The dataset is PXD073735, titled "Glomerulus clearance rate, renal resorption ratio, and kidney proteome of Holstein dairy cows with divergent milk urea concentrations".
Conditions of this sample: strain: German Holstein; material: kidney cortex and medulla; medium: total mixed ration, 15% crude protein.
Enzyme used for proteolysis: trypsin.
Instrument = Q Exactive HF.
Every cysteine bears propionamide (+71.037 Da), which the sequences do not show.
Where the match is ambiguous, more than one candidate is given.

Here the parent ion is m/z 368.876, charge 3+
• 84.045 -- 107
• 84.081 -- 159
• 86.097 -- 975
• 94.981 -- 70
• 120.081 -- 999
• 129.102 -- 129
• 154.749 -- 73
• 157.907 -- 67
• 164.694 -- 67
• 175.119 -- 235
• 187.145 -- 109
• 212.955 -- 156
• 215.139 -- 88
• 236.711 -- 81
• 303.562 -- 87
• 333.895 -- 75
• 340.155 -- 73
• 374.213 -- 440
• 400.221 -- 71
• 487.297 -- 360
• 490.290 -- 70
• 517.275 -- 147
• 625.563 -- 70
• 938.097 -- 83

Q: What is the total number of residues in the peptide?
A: 10 residues.

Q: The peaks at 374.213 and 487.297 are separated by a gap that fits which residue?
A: With a residue mass of 113.084, leucine or isoleucine (L/I) matches the gap of 113.084.

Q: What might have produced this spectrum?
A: {"LTANAFLAQR": "98%"}

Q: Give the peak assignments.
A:
175.119: y1 +R
374.213: y3 +AQ
487.297: y4 +L
215.139: b2 +LT
400.221: b4 +AN
187.145: a2
84.045: imm. Q-NH3
86.097: imm. L/I
120.081: imm. F

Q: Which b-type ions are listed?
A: b2 and b4.

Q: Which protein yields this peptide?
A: UDP-glucose 6-dehydrogenase (UGDH, P12378), residues 221 to 230.

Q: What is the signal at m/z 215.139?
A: That peak, m/z 215.139, is b2: the first 2 residues (LT), charge 1+.

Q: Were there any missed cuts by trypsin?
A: No, none.